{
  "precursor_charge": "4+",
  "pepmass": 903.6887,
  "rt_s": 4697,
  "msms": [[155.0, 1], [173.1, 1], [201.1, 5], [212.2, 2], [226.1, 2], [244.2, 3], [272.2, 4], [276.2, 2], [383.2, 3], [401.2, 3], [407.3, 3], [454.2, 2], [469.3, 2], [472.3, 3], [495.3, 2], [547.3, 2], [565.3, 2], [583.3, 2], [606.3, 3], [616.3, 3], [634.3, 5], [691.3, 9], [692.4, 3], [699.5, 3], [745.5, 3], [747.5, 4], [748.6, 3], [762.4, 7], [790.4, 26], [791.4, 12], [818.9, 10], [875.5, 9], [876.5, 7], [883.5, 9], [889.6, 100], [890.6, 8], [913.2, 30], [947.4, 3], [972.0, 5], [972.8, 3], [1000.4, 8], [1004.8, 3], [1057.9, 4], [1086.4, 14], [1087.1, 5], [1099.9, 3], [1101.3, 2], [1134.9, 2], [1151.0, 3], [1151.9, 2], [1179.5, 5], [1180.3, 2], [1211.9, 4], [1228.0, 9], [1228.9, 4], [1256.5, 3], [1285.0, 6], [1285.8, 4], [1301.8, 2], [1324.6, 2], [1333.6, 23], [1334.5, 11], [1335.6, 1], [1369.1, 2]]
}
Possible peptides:
* EAAEAESGMAPGGPGEGDGSLVNASRDLLKEFPQPK (prob. 99%)
Molecular formula: C153H243N43O56S; Theoretical neutral mass: 3610.7210 Da; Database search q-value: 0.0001; Taxon: Homo sapiens; Measured neutral mass: 3610.726 Da; Order not fixed by the main ion series: E1-A2, E6-M9, P14-E16, G19-D27, L28-E31, P33-K36
Peak assignments:
469.3 y4
616.3 y5
1099.9 y9
1000.4 y18++
1057.9 y19++
1086.4 y20++
1228.0 y23++
818.9 y23+++
1285.0 y25++
1333.6 y26++
889.6 y26+++
1369.1 y27++
913.2 y27+++
201.1 b2
272.2 b3
401.2 b4
472.3 b5
947.4 b10
383.2 b4-H2O
454.2 b5-H2O
883.5 y26-H2O+++ or y26-NH3+++

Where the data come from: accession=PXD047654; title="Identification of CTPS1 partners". Species sampled: Homo sapiens. The study asks which proteins associate with the CTP synthetase CTPS1. GFP-tagged CTPS1 or GFP alone was stably expressed in CTPS1-knockout HEK293T cells and pulled down with anti-GFP beads for interactor identification by LC-MS/MS, with four independent samples per bait. Sample details: strain: HEK293T; material: cells; extract: GFP-Trap immunoprecipitate, on-bead tryptic digest. Enzyme: trypsin. Acquisition: HCD on Orbitrap Fusion. Low-resolution MS/MS; allow 0.5 m/z on fragment masses.